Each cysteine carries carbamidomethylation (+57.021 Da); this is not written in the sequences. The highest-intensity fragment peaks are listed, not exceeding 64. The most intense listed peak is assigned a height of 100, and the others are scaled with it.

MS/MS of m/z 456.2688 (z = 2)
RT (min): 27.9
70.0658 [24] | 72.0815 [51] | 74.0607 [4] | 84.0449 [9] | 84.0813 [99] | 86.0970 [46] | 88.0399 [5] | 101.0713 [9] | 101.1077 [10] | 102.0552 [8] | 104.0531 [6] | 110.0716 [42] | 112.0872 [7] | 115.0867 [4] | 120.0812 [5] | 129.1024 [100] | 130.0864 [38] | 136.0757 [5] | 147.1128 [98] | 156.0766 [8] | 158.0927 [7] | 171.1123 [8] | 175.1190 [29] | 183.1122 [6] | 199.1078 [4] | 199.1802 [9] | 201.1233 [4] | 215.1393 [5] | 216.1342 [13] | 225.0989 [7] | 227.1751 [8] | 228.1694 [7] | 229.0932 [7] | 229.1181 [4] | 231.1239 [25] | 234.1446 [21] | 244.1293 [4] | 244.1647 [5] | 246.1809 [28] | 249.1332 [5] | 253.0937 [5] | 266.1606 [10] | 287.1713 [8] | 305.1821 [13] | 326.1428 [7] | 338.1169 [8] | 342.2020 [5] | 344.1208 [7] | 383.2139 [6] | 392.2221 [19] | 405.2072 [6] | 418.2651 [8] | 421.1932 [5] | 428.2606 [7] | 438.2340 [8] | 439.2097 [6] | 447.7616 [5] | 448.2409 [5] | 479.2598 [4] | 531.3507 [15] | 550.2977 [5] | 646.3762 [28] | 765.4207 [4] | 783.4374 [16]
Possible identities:
1. KHN(deam)LLASK	near certain
PTMs: deamidation on N3 | Elemental formula: C40H70N12O12 | Theoretical neutral mass: 910.5236 Da | Error: -0.6 ppm | Source protein: Spectrin beta chain, non-erythrocytic 1 (Sptbn1, Q62261) | Location: 1478-1485 | Species: Mus musculus
Fragment annotation: 147.11 y1, 234.14 y2, 305.18 y3, 418.27 y4, 531.35 y5, 646.38 y6, 783.44 y7, 392.22 y7^2+, 266.16 b2, 765.42 b7, 383.21 b7^2+, 129.10 y1-H2O, 130.09 y1-NH3, 216.13 y2-H2O, 287.17 y3-H2O, 201.12 y4-NH3^2+, 249.13 b2-NH3, 101.11 a1, 199.18 int LL-CO, 225.10 int HN(deam)-CO, 227.18 int LL, 229.12 int N(deam)L, 253.09 int HN(deam), 342.20 int N(deam)LL, 479.26 int HN(deam)LL, 84.08 imm(K-NH3), 86.10 imm(L/I), 110.07 imm(H)

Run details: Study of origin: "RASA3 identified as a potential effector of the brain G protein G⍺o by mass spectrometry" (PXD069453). The sample originates from Mus musculus. Protease for the digest: trypsin. Acquisition instrument: Q Exactive Plus.